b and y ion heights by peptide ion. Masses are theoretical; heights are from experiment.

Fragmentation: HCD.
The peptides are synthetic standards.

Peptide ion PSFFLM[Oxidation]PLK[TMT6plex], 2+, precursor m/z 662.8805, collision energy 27
-----
185.092 <3> <b2>
332.160 <10> <b3>
367.228 <2> <y4++>
376.276 <11> <y1>
423.770 <2> <y5++>
479.229 <15> <b4>
489.360 <3> <y2>
497.304 <2> <y6++>
570.838 <7> <y7++>
586.413 <100> <y3>
592.313 <14> <b5>
614.354 <1> <y8++>
733.448 <28> <y4>
739.348 <21> <b6>
846.532 <13> <y5>
949.485 <1> <b8>
993.600 <5> <y6>
-----

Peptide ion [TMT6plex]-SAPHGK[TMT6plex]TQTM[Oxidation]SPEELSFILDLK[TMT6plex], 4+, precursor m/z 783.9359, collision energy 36
-----
376.276 <68> <y1>
388.239 <7> <b2>
489.360 <71> <y2>
518.819 <4> <b6++>
534.289 <14> <b11+++>
604.387 <100> <y3>
609.654 <29> <b13+++>
622.351 <7> <b4>
633.372 <11> <b8++>
652.668 <75> <b14+++>
683.896 <7> <b9++>
690.363 <32> <b15+++>
717.471 <93> <y4>
719.373 <32> <b16+++>
757.414 <18> <b10++>
800.930 <29> <b11++>
830.555 <25> <y5>
913.977 <11> <b13++>
977.623 <11> <y6>
978.498 <29> <b14++>
1035.041 <11> <b15++>
1064.655 <14> <y7>
1078.557 <14> <b16++>
1152.091 <7> <b17++>
-----

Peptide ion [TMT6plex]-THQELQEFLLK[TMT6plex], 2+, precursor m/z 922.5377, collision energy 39
-----
331.218 <44> <b1>
376.276 <100> <y1>
468.277 <35> <b2>
489.360 <41> <y2>
548.285 <24> <b7++>
596.335 <35> <b3>
602.444 <17> <y3>
725.378 <38> <b4>
749.512 <33> <y4>
757.432 <17> <y10++>
838.462 <18> <b5>
878.555 <22> <y5>
966.521 <18> <b6>
1006.613 <20> <y6>
1095.563 <27> <b7>
1119.698 <15> <y7>
1355.716 <23> <b9>
-----

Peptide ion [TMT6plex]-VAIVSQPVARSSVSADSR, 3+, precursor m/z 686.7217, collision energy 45
-----
175.119 <24> <y1>
262.151 <100> <y2>
329.239 <22> <b1>
377.178 <2> <y3>
400.276 <35> <b2>
448.215 <1> <y4>
513.360 <34> <b3>
535.247 <2> <y5>
612.428 <16> <b4>
616.323 <1> <y12++>
634.315 <1> <y6>
680.352 <1> <y13++>
699.460 <8> <b5>
721.348 <2> <y7>
808.380 <5> <y8>
827.519 <7> <b6>
865.463 <1> <y17++>
899.007 <1> <b16++>
-----

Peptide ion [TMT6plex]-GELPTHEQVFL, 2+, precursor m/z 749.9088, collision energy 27
-----
279.170 <2> <y2>
416.234 <2> <b2>
432.742 <5> <b6++>
497.264 <19> <b7++>
529.318 <5> <b3>
561.293 <88> <b8++>
610.827 <100> <b9++>
684.361 <30> <b10++>
727.419 <5> <b5>
772.399 <1> <y6>
864.478 <4> <b6>
993.520 <3> <b7>
-----

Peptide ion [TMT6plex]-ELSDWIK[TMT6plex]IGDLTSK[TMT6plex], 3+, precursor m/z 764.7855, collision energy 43
-----
359.213 <73> <b1>
376.276 <28> <y1>
463.308 <29> <y2>
472.297 <23> <b2>
559.329 <12> <b3>
564.355 <22> <y3>
660.419 <10> <y8++>
665.892 <28> <b7++>
674.356 <100> <b4>
677.440 <39> <y4>
716.961 <3> <y9++>
722.434 <5> <b8++>
750.945 <2> <b9++>
792.466 <6> <y5>
808.458 <27> <b10++>
810.000 <9> <y10++>
849.488 <30> <y6>
860.435 <25> <b5>
865.000 <2> <b11++>
867.514 <2> <y11++>
911.030 <4> <y12++>
915.524 <1> <b12++>
959.040 <1> <b13++>
962.572 <15> <y7>
967.572 <3> <y13++>
973.519 <16> <b6>
1319.830 <2> <y8>
1330.777 <1> <b7>
-----

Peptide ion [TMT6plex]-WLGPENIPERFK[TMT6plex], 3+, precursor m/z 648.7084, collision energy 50
-----
340.226 <3> <y3++>
376.276 <40> <y1>
416.250 <100> <b1>
453.274 <3> <y5++>
523.344 <36> <y2>
529.334 <46> <b2>
586.355 <87> <b3>
679.445 <6> <y3>
708.396 <2> <y10++>
812.450 <18> <b5>
905.541 <13> <y5>
926.493 <14> <b6>
1018.625 <2> <y6>
1132.668 <3> <y7>
1261.710 <3> <y8>
1358.763 <2> <y9>
1415.784 <4> <y10>
-----

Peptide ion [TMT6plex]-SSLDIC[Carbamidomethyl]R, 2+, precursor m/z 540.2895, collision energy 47
-----
175.119 <100> <y1>
317.202 <21> <b1>
335.150 <17> <y2>
404.234 <35> <b2>
448.234 <62> <y3>
517.318 <15> <b3>
563.261 <4> <y4>
632.345 <92> <b4>
676.345 <2> <y5>
745.429 <3> <b5>
763.377 <3> <y6>
-----

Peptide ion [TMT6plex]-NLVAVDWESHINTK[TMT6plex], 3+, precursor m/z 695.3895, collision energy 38
-----
344.213 <19> <b1>
376.276 <55> <y1>
457.297 <29> <b2>
464.774 <8> <y6++>
477.323 <32> <y2>
556.366 <39> <b3>
591.366 <100> <y3>
627.403 <42> <b4>
690.859 <6> <b10++>
704.450 <57> <y4>
726.471 <29> <b5>
841.509 <81> <y5>
870.978 <3> <y13++>
928.541 <12> <y6>
1027.577 <10> <b7>
1057.584 <2> <y7>
1156.620 <13> <b8>
1243.663 <14> <y8>
-----

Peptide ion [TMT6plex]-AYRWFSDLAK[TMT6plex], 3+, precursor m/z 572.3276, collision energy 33
-----
301.207 <2> <b1>
310.690 <12> <b3++>
376.276 <16> <y1>
403.729 <2> <b4++>
447.313 <24> <y2>
464.271 <2> <b2>
477.263 <3> <b5++>
520.779 <3> <b6++>
560.397 <46> <y3>
578.293 <100> <b7++>
620.372 <2> <b3>
634.835 <5> <b8++>
670.353 <3> <b9++>
675.424 <5> <y4>
707.888 <3> <y9++>
762.456 <8> <y5>
909.524 <1> <y6>
1095.604 <1> <y7>
1155.578 <1> <b7>
1339.700 <1> <b9>
-----

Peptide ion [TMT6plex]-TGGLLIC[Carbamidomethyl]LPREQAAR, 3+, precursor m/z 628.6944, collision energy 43
-----
175.119 <100> <y1>
246.156 <7> <y2>
317.193 <8> <y3>
331.218 <13> <b1>
388.239 <5> <b2>
414.228 <9> <y7++>
445.252 <53> <y4>
470.770 <4> <y8++>
550.785 <3> <y9++>
558.345 <82> <b4>
574.294 <10> <y5>
607.327 <3> <y10++>
655.894 <1> <b10++>
663.869 <3> <y11++>
671.429 <56> <b5>
720.411 <2> <y12++>
748.922 <2> <y13++>
777.433 <5> <y14++>
819.964 <4> <b13++>
827.448 <4> <y7>
855.482 <5> <b14++>
940.532 <1> <y8>
944.544 <5> <b7>
1100.563 <2> <y9>
-----

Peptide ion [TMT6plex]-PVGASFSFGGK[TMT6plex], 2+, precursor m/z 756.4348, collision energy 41
-----
327.223 <15> <b1>
376.276 <82> <y1>
426.291 <93> <b2>
433.297 <51> <y2>
483.313 <97> <b3>
490.319 <100> <y3>
554.350 <77> <b4>
637.387 <62> <y4>
641.382 <74> <b5>
724.419 <71> <y5>
788.450 <33> <b6>
871.488 <33> <y6>
875.482 <38> <b7>
958.520 <40> <y7>
1022.551 <11> <b8>
1029.557 <16> <y8>
1079.572 <9> <b9>
1086.578 <43> <y9>
1136.594 <7> <b10>
1185.646 <14> <y10>
-----

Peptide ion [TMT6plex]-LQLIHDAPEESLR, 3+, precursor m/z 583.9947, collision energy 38
-----
175.119 <15> <y1>
288.203 <2> <y2>
343.254 <11> <b1>
365.690 <7> <y6++>
375.235 <11> <y3>
417.774 <14> <b5++>
471.313 <69> <b2>
475.287 <49> <b6++>
504.278 <13> <y4>
510.806 <9> <b7++>
527.252 <13> <y9++>
584.397 <100> <b3>
623.853 <2> <b9++>
633.320 <8> <y5>
688.375 <2> <b10++>
697.481 <65> <b4>
730.373 <59> <y6>
801.410 <52> <y7>
916.437 <37> <y8>
949.567 <4> <b6>
1020.604 <2> <b7>
1053.496 <11> <y9>
1166.580 <1> <y10>
-----